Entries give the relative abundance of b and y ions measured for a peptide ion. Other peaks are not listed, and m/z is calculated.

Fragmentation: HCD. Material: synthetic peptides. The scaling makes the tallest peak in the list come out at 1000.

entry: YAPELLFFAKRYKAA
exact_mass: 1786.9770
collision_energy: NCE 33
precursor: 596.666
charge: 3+
mzs: [161.092, 235.108, 289.187, 452.250, 477.780, 551.314, 607.856, 608.352, 664.398, 728.919, 736.446, 777.446, 807.484, 812.964, 954.552, 1101.620, 1214.704, 1327.788]
intensities: [45, 284, 30, 15, 45, 194, 239, 194, 627, 448, 60, 1000, 134, 105, 164, 164, 60, 30]
ann: ["y2+", "b2+", "y3+", "y4+", "y8++", "y9++", "y10++", "y5+", "y11++", "y12++", "y6+", "y13++", "y7+", "y14++", "y8+", "y9+", "y10+", "y11+"]

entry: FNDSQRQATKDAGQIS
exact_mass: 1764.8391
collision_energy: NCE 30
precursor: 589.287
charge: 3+
mzs: [106.050, 219.134, 262.119, 377.146, 438.702, 474.220, 588.791, 646.305, 681.823, 695.358, 710.334, 748.337, 752.871, 774.363, 809.893, 819.421, 830.906, 876.396, 947.433, 1048.481]
intensities: [80, 80, 80, 40, 10, 30, 1000, 30, 30, 30, 70, 40, 100, 340, 60, 10, 40, 30, 70, 130]
ann: ["y1+", "y2+", "b2+", "b3+", "b7++", "b8++", "b10++", "b11++", "b12++", "y13++", "b13++", "b6+", "y14++", "b14++", "y15++", "y8+", "b15++", "b7+", "b8+", "b9+"]

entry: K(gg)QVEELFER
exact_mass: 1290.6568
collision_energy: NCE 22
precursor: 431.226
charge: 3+
mzs: [175.119, 226.119, 235.640, 282.661, 300.161, 304.162, 347.182, 364.682, 371.204, 411.703, 421.224, 451.230, 461.237, 470.272, 564.314, 599.315, 693.357, 728.357, 822.399, 841.441, 921.468]
intensities: [70, 110, 20, 110, 60, 200, 20, 60, 220, 10, 30, 1000, 30, 220, 340, 180, 340, 610, 150, 100, 40]
ann: ["y1+", "y3++", "b3++", "y4++", "b4++", "y2+", "y5++", "b5++", "b2+", "y6++", "b6++", "y3+", "y7++", "b3+", "y4+", "b4+", "y5+", "b5+", "y6+", "b6+", "y7+"]

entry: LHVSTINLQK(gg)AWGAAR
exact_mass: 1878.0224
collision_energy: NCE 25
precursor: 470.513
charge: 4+
mzs: [175.119, 187.611, 246.156, 251.150, 280.651, 317.193, 326.195, 350.219, 374.215, 383.216, 437.238, 439.758, 501.267, 538.298, 557.809, 560.294, 614.831, 624.857, 631.331, 651.382, 660.375, 765.425, 873.469, 878.509, 1001.528, 1006.568]
intensities: [100, 50, 170, 170, 70, 150, 50, 150, 1000, 50, 230, 90, 200, 510, 320, 580, 380, 60, 330, 170, 80, 330, 180, 80, 50, 90]
ann: ["y1+", "y4++", "y2+", "b2+", "y5++", "y3+", "b6++", "b3+", "y4+", "b7++", "y7++", "b8++", "y8++", "b5+", "y9++", "y5+", "y10++", "b10++", "y6+", "b6+", "b11++", "b7+", "y7+", "b8+", "y8+", "b9+"]

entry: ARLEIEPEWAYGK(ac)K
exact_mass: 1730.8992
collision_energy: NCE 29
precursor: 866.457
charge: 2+
mzs: [147.113, 317.218, 374.240, 462.235, 470.272, 537.303, 562.790, 583.356, 598.309, 608.340, 712.399, 793.404, 794.420, 809.452, 938.494, 1020.515, 1124.573, 1149.557, 1195.611, 1262.642, 1358.674, 1415.695, 1585.801]
intensities: [400, 600, 1000, 80, 280, 810, 30, 180, 40, 430, 900, 100, 320, 30, 640, 600, 310, 120, 700, 100, 400, 300, 160]
ann: ["y1+", "y2+", "y3+", "y7++", "b4+", "y4+", "b9++", "b5+", "b10++", "y5+", "b6+", "b13++", "y6+", "b7+", "b8+", "y8+", "b9+", "y9+", "b10+", "y10+", "b11+", "b12+", "b13+"]

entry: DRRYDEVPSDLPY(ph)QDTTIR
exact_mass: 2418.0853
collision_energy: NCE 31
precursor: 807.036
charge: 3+
mzs: [175.119, 353.667, 418.188, 467.723, 490.298, 516.249, 537.237, 559.765, 605.325, 617.278, 673.820, 706.327, 722.347, 733.384, 743.335, 907.891, 934.438, 965.404, 976.414, 1073.466, 1074.486, 1186.550, 1233.549, 1301.577, 1485.662]
intensities: [60, 280, 250, 330, 110, 20, 170, 100, 20, 1000, 390, 40, 20, 20, 60, 30, 40, 60, 40, 390, 120, 250, 20, 10, 110]
ann: ["y1+", "b5++", "b6++", "b7++", "y4+", "b8++", "y8++", "b9++", "y5+", "b10++", "b11++", "b5+", "b12++", "y6+", "y12++", "b14++", "b7+", "b15++", "y7+", "y8+", "y17++", "y9+", "b10+", "y10+", "y12+"]

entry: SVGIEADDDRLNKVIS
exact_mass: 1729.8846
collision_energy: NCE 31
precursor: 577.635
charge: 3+
mzs: [106.050, 187.108, 219.134, 244.129, 318.202, 357.213, 446.297, 472.780, 486.256, 529.741, 530.293, 587.807, 623.325, 672.320, 687.847, 744.389, 756.886, 772.899, 829.525, 944.552, 1059.579, 1174.606, 1245.643, 1374.686]
intensities: [40, 450, 110, 260, 20, 30, 20, 50, 20, 30, 40, 30, 160, 40, 410, 70, 20, 1000, 10, 20, 20, 20, 30, 20]
ann: ["y1+", "b2+", "y2+", "b3+", "y3+", "b4+", "y4+", "y8++", "b5+", "b10++", "y9++", "y10++", "y11++", "b7+", "y12++", "y13++", "b14++", "y14++", "y7+", "y8+", "y9+", "y10+", "y11+", "y12+"]

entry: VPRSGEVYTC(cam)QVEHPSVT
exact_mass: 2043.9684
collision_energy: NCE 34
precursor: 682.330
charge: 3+
mzs: [110.071, 120.066, 197.128, 219.134, 313.666, 353.230, 363.201, 403.219, 444.732, 495.256, 528.743, 540.278, 626.326, 669.320, 688.835, 725.394, 753.356, 768.389, 821.886, 888.457, 896.447, 913.928, 989.505, 1056.478, 1149.536, 1157.526, 1277.594, 1505.705]
intensities: [350, 310, 60, 60, 60, 40, 50, 350, 30, 70, 30, 150, 1000, 80, 30, 810, 30, 130, 90, 420, 80, 40, 180, 110, 50, 80, 60, 80]
ann: ["Imm-H", "y1+", "b2+", "y2+", "b6++", "b3+", "b7++", "y4+", "b8++", "b9++", "y9++", "y5+", "b6+", "y6+", "b12++", "b7+", "b13++", "y7+", "b14++", "b8+", "y8+", "b16++", "b9+", "y9+", "b10+", "y10+", "b11+", "b13+"]

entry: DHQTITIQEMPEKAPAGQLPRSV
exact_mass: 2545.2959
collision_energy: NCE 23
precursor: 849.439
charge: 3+
mzs: [253.093, 381.152, 675.380, 740.901, 811.896, 924.526, 976.517, 1033.059, 1083.583, 1147.612]
intensities: [1000, 400, 400, 400, 400, 800, 800, 200, 1000, 1000]
ann: ["b2+", "b3+", "y13++", "y14++", "b14++", "y9+", "y18++", "y19++", "y20++", "y21++"]

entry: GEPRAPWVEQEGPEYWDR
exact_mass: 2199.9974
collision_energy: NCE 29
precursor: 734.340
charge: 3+
mzs: [175.119, 187.071, 284.124, 290.146, 397.701, 433.196, 440.225, 447.235, 461.706, 476.225, 511.262, 511.756, 575.786, 639.289, 640.307, 668.818, 768.331, 794.394, 845.878, 865.384, 893.463, 922.405, 1007.974, 1022.505, 1051.448, 1150.564, 1179.506, 1279.607, 1308.549, 1336.628]
intensities: [273, 182, 55, 127, 55, 273, 73, 164, 91, 291, 127, 164, 127, 364, 182, 18, 146, 418, 18, 491, 455, 1000, 164, 364, 436, 109, 200, 91, 146, 109]
ann: ["y1+", "b2+", "b3+", "y2+", "b7++", "y6++", "b4+", "b8++", "y7++", "y3+", "b5+", "b9++", "b10++", "y4+", "b11++", "b12++", "y5+", "b7+", "y13++", "y6+", "b8+", "y7+", "y16++", "b9+", "y8+", "b10+", "y9+", "b11+", "y10+", "b12+"]

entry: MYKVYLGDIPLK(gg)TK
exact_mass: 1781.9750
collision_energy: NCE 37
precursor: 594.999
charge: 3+
mzs: [147.113, 248.160, 295.111, 350.721, 423.206, 485.739, 490.298, 522.274, 603.382, 685.338, 700.435, 798.422, 813.519, 855.443, 970.470, 985.568, 1261.715]
intensities: [60, 70, 60, 340, 90, 30, 390, 200, 270, 100, 1000, 90, 40, 40, 200, 40, 30]
ann: ["y1+", "y2+", "b2+", "y5++", "b3+", "b8++", "y3+", "b4+", "y4+", "b5+", "y5+", "b6+", "y6+", "b7+", "b8+", "y8+", "y10+"]

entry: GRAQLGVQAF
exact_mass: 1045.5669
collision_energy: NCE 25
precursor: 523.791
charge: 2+
mzs: [166.086, 214.130, 237.123, 292.169, 341.703, 365.182, 405.733, 413.226, 441.251, 521.272, 526.310, 583.331, 634.356, 682.399, 810.458, 881.495]
intensities: [640, 10, 570, 50, 300, 150, 400, 80, 540, 20, 190, 230, 30, 730, 1000, 440]
ann: ["y1+", "b2+", "y2+", "b6++", "b7++", "y3+", "b8++", "b4+", "b9++", "y5+", "b5+", "b6+", "y6+", "b7+", "b8+", "b9+"]